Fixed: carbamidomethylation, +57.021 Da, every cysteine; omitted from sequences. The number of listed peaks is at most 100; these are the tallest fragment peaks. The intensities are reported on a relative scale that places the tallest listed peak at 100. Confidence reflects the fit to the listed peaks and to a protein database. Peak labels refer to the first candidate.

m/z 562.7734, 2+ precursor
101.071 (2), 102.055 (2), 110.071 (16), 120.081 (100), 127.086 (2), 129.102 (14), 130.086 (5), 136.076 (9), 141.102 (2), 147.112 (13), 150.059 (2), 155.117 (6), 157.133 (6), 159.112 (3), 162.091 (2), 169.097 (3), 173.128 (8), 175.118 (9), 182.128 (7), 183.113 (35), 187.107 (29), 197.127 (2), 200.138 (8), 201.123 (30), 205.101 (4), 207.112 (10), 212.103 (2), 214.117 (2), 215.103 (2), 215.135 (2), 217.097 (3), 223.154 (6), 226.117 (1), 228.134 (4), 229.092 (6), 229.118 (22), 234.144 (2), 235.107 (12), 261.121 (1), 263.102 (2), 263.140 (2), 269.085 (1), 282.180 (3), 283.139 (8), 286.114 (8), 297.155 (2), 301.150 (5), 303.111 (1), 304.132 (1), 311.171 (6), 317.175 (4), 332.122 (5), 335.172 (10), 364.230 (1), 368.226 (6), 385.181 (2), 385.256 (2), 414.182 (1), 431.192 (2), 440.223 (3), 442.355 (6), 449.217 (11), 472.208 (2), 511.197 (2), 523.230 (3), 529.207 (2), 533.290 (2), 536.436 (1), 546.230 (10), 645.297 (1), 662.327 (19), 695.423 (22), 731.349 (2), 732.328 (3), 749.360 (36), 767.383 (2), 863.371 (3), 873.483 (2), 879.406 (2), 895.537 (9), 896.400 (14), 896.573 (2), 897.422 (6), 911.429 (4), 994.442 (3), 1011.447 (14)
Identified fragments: 147.112 is y1; 335.172 is y3; 449.217 is y4; 662.327 is y6; 749.360 is y7; 1011.447 is y9; 229.118 is b2; 129.102 is y1-H2O; 130.086 is y1-NH3; 546.230 is y5-NH3; 645.297 is y6-NH3; 731.349 is y7-H2O; 732.328 is y7-NH3; 879.406 is y8-NH3; 201.123 is a2; 159.112 is int. SV-CO; 169.097 is int. SV-H2O; 187.107 is int. SV; 207.112 is int. FS-CO; 214.117 is int. VN; 217.097 is int. FS-H2O; 229.092 is int. NN; 235.107 is int. FS; 263.102 is int. DF; 283.139 is int. SVN-H2O; 286.114 is int. NNG; 301.150 is int. SVN; 303.111 is int. NGM; 385.181 is int. VNNG; 120.081 is Imm-F
Sequences that fit: {"LDFSVNNGMK": "99%"}
Molecular formula: C48H77N13O16S
Monoisotopic mass: 1123.5332 Da
Matched intensity: 59%
Bond coverage: 7 of 9
Protein: Lipoprotein (HMPREF9195_00358, A0AA87NT64)
Neutral mass: 1123.532 Da
Order not shown by the fragments: V5-N6, G8-M9

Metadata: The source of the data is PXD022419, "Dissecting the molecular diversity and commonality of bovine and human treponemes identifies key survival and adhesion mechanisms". Experimental condition: material: cell pellet. Cleavage enzyme: trypsin. Spectrometer: Q Exactive.